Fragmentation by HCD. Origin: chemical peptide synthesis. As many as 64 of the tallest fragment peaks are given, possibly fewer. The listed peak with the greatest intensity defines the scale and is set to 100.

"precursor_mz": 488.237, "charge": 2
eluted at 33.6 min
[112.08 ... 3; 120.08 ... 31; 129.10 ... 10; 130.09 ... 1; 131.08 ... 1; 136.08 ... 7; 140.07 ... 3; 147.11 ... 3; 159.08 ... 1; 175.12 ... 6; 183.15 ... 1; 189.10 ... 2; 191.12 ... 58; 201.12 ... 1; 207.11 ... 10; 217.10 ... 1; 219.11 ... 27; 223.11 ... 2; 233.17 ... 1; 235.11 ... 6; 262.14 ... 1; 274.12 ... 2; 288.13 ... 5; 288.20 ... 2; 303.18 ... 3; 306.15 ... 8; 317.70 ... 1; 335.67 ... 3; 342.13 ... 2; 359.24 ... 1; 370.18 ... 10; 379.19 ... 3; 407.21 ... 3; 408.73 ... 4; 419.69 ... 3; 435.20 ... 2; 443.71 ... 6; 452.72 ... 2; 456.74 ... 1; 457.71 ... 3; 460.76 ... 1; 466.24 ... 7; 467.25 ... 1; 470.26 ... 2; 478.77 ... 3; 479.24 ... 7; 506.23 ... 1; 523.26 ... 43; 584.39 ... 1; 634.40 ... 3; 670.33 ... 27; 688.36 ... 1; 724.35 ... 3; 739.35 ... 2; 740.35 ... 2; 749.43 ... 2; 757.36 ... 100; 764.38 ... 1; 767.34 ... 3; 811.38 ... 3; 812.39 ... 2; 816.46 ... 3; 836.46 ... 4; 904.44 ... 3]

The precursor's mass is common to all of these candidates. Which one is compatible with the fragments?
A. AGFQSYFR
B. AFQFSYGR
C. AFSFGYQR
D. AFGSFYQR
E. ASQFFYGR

C. Compare the matched b and y ions: 3 for A, 6 for B, 13 for C, 8 for D and 4 for E.

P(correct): 99%
Fragment assignments: 120.08 F immonium, 136.08 Y immonium, 175.12 y1, 191.12 a2, 207.11 internal FS-CO, 217.10 internal FS-H2O, 219.11 b2, 235.11 internal FS, 262.14 y4++, 288.13 b3-H2O, 303.18 y2, 306.15 b3, 335.67 y5++, 370.18 y6-H2O++, 379.19 y6++, 435.20 b4-H2O, 443.71 y7-H2O++, 452.72 y7++, 466.24 y3, 479.24 precursor-H2O++, 506.23 y4-NH3, 523.26 y4, 670.33 y5, 739.35 y6-H2O, 757.36 y6, 904.44 y7